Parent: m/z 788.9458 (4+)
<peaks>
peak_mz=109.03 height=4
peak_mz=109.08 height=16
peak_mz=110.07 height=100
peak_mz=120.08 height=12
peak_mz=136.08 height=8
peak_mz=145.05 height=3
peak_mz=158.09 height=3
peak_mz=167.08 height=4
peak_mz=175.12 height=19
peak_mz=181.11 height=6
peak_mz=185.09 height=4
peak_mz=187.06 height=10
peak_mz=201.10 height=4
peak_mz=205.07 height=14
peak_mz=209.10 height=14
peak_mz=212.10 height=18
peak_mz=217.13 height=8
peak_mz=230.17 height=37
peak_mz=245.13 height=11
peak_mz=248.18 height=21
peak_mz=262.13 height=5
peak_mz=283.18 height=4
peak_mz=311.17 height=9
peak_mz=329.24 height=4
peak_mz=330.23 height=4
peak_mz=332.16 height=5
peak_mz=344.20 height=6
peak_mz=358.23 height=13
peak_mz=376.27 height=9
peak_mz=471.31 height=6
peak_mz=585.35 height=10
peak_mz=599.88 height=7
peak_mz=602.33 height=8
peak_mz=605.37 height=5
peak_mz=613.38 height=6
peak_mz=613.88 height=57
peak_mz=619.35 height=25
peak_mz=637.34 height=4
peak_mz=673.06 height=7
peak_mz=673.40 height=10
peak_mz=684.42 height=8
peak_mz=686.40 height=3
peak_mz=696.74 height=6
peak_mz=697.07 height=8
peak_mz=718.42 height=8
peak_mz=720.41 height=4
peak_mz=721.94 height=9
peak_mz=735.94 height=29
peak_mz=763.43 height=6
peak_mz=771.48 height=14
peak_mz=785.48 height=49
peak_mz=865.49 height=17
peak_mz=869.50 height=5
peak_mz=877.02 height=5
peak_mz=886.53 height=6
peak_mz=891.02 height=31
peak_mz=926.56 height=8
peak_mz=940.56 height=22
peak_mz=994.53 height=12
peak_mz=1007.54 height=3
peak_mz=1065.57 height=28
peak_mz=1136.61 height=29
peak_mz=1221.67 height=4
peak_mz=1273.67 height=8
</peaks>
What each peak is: y1 175.12; y5 619.35; y6 718.42; y7 865.49; y8 994.53; y9 1065.57; y10 1136.61; y11 1273.67; y11++ 637.34; b1 358.23; b2 471.31; b3 585.35; b4 684.42; b6 869.50; b7++ 613.88; b9++ 735.94; b10++ 785.48; b12++ 891.02; b13++ 940.56; b14+++ 673.06; b15+++ 696.74; b16+++ 720.41; b17+++ 763.43; y1-NH3 158.09; y5-NH3 602.33; b7-NH3++ 605.37; a1 330.23; int PS-H2O 167.08; int HA-CO 181.11; int PS 185.09; int HA 209.10; int PN 212.10; int PF-CO 217.13; int PF 245.13; int VPN 311.17; int PSF 332.16; int PFV 344.20; imm. H 110.07; imm. F 120.08; intact tag 230.17; b14+++ iso1 673.40; b15+++ iso1 697.07
Candidate sequences:
1. [TMT6plex]-QLNVNAK[TMT6plex]PFVPNVHAAEFVPSFLR (prob. 99%)
Modified residues: a TMT 6/10/11-plex tag on the N-terminus and a TMT 6/10/11-plex tag on K7; Molecular formula: C142[13C]8H232N36[15N]2O36; Calculated monoisotopic mass: 3151.7701 Da; Error: -5.1 ppm; Intensity explained: 80%; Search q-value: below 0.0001; Source protein: Eukaryotic peptide chain release factor GTP-binding subunit ERF3A (Gspt1, Q8R050); Location: 68-91; Stretches of unproven order: N5-A6, P8-F9, P11-N12, P20-L23

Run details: The origin of the sample is Mus musculus. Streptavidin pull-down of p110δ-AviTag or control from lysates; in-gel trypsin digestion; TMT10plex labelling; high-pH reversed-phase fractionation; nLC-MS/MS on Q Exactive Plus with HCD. Sample conditions: material: CD4+ T cell blasts; extract: streptavidin affinity purification; mixed: p110δ-AviTag vs control pull-down, unstimulated vs TCR-stimulated. Proteolysis: trypsin. Mass spectrometer: Q Exactive Plus. Fragmentation method: HCD.